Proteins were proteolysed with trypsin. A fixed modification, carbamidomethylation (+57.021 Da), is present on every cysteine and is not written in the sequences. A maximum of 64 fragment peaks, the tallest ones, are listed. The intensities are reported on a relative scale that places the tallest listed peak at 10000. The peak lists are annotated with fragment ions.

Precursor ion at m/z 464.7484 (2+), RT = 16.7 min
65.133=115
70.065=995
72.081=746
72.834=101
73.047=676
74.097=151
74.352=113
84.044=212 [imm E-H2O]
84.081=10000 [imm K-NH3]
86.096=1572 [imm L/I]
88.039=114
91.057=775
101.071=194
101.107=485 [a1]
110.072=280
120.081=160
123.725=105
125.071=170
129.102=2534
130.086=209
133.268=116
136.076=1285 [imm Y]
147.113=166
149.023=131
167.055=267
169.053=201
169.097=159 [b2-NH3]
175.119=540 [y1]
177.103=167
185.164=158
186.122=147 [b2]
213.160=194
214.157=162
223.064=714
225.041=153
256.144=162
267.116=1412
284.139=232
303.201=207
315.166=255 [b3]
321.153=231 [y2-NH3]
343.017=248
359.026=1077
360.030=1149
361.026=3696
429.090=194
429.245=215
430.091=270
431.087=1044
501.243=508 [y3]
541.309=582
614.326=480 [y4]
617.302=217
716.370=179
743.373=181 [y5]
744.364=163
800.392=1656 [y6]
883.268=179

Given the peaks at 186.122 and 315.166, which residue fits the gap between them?
The match is glutamate (E): gap 129.044, residue mass 129.043.

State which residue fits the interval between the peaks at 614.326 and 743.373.
For a gap of 129.047, the match is glutamate (E), with residue mass 129.043.

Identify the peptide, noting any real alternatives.
KGELYYR 0.99

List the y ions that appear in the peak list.
y1, y3, y4, y5 and y6.

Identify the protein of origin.
Citrate synthase (gltA, P56062, Helicobacter pylori), residues 63 to 69.

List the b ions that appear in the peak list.
b2 and b3.

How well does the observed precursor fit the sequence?
Error in ppm: +0.9 (calculated m/z 464.7480).